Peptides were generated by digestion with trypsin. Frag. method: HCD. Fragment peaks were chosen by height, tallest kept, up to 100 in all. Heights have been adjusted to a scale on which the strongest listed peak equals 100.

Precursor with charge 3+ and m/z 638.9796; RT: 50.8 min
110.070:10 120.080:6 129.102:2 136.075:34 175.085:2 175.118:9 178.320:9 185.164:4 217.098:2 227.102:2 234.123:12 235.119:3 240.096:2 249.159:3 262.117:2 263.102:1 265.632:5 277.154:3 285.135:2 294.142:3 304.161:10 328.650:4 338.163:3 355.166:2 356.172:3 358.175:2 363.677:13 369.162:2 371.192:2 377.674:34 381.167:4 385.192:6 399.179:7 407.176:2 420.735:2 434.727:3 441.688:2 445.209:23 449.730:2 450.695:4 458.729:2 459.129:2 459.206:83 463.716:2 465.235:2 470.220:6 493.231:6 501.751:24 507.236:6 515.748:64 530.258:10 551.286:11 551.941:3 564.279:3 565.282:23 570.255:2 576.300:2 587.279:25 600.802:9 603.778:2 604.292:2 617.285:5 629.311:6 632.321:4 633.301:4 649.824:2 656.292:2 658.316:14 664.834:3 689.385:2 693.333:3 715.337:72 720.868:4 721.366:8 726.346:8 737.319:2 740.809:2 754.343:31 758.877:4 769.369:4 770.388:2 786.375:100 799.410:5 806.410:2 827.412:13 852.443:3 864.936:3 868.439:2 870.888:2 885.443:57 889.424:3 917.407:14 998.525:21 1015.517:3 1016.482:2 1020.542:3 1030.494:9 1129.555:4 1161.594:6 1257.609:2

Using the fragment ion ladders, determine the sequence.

The precursor has m/z 638.9796 and charge 3+, which gives a neutral mass of 1913.917 Da.

y ladder, starting at 19.018 for water plus a proton, read from the C-terminus:
y1 175.118: +156.100 = R
y2 304.161: +129.043 = E
y4 530.258: +226.097 = a gap (could be E + P, in either order)
y5 587.279: +57.021 = G
y6 658.316: +71.037 = A
y7 715.337: +57.021 = G
y8 786.375: +71.038 = A
y9 885.443: +99.068 = V
y10 998.525: +113.082 = L/I
y11 1161.594: +163.069 = Y
From the last y ion to the whole peptide (MH+): 753.33 = a gap, not read here

Here is the b series, read from the N-terminus and starting from a proton (1.007):
b2 262.117: +261.110 = a gap (could be F + N, in either order)
b3 399.179: +137.062 = H
b4 470.220: +71.041 = A
b5 617.285: +147.065 = F
b6 754.343: +137.058 = H
b7 917.407: +163.064 = Y
b8 1030.494: +113.087 = L/I
b9 1129.555: +99.061 = V
b 1257.609: +128.054 = a gap (could be Q, or A + G, in either order)

Result: (261.110 Da)HAFHYLVAGAG(226.097 Da)ER, incomplete where a mass is shown. Each L may be isoleucine.

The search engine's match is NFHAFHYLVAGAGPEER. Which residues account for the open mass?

261.110: NF, 261.111 by calculation
226.097: PE, 226.095 by calculation
The whole peptide comes to 1913.917 Da, against 1913.917 measured.

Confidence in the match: confident
Peak identities: 110.070 imm H, 120.080 imm F, 136.075 imm Y, 175.118 y1, 227.102 b4-NH3^2, 234.123 a2, 249.159 int YL-CO, 262.117 b2, 265.632 y4^2, 277.154 int YL, 285.135 y5-H2O^2, 294.142 y5^2, 304.161 y2, 356.172 int FHA, 358.175 y7^2, 369.162 b6-NH3^2, 377.674 b6^2, 381.167 b3-H2O, 399.179 b3, 450.695 b7-NH3^2, 459.206 b7^2, 470.220 b4, 493.231 int HAFH, 507.236 b8-NH3^2, 515.748 b8^2, 530.258 y4, 551.941 y15^3, 565.282 b9^2, 570.255 y5-NH3, 587.279 y5, 600.802 b10^2, 617.285 b5, 629.311 b11^2, 633.301 parent-NH3^3, 649.824 y12^2, 658.316 y6, 664.834 b12^2, 693.333 b13^2, 715.337 y7, 726.346 a6, 737.319 b6-NH3, 754.343 b6, 758.877 y14^2, 786.375 y8, 827.412 y15^2, 885.443 y9, 917.407 b7, 998.525 y10, 1030.494 b8, 1129.555 b9, 1161.594 y11, 1257.609 b11